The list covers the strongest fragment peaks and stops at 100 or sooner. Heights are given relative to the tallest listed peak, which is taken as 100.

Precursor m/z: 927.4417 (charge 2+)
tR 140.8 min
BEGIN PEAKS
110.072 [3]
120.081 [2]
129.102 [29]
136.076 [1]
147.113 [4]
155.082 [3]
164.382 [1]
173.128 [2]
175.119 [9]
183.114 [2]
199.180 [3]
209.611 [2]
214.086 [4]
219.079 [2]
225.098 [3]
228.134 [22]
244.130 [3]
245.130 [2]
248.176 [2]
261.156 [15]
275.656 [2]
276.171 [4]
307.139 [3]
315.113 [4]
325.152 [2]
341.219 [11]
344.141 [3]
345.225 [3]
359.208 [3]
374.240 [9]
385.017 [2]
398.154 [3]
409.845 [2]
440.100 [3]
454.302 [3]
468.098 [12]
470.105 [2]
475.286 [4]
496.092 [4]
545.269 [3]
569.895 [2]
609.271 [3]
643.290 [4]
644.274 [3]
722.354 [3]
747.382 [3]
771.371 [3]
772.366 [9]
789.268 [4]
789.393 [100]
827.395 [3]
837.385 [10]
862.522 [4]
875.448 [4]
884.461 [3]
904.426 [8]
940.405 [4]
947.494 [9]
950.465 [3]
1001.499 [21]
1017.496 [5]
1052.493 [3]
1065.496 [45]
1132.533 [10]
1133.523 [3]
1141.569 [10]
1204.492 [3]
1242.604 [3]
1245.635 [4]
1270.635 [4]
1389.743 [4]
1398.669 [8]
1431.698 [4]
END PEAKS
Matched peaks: 147.11 -> y1 +K; 261.16 -> y2 +N; 374.24 -> y3 +L; 475.29 -> y4 +T; 789.39 -> y7 +PGC(cam); 904.43 -> y8 +D; 1017.50 -> y9 +L; 1132.53 -> y10 +D; 1431.70 -> y13 +ADI; 276.17 -> b2 +KF; 609.27 -> b5 +M(ox)AD; 722.35 -> b6 +I; 837.39 -> b7 +D; 950.47 -> b8 +L; 1065.50 -> b9 +D; 129.10 -> y1-H2O; 244.13 -> y2-NH3; 772.37 -> y7-NH3; 359.21 -> b3-CH4SO; 545.27 -> b5-CH4SO; 1001.50 -> b9-CH4SO; 248.18 -> a2; 155.08 -> internal PG; 219.08 -> internal M(ox)A; 315.11 -> internal PGC(cam); 643.29 -> internal PGC(cam)TLN; 120.08 -> immonium F
Matches: {"KFM(ox)ADIDLDPGC(cam)TLNK": 0.99}
Monoisotopic mass: 1852.8699 Da
Precursor mass error: -0.6 ppm
Protein: Threonine--tRNA ligase 1, cytoplasmic (TARS1, P26639)
Precursor neutral mass: 1852.869 Da
Probably mixed in: LNILQEGHAQC(cam)LEAVR, charge 2, m/z 925.98; its peaks: 175.12 -> y1; 228.13 -> b2; 341.22 -> b3; 345.23 -> y3; 454.30 -> b4; 747.38 -> y6

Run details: Species of origin: Homo sapiens. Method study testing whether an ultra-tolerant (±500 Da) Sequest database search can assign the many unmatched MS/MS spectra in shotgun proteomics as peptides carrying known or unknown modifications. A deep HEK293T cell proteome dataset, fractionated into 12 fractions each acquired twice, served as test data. Conditions of this sample: strain: HEK293T; material: cells; method: Q Exactive, data-dependent MS/MS. Spectra were acquired by HCD fragmentation.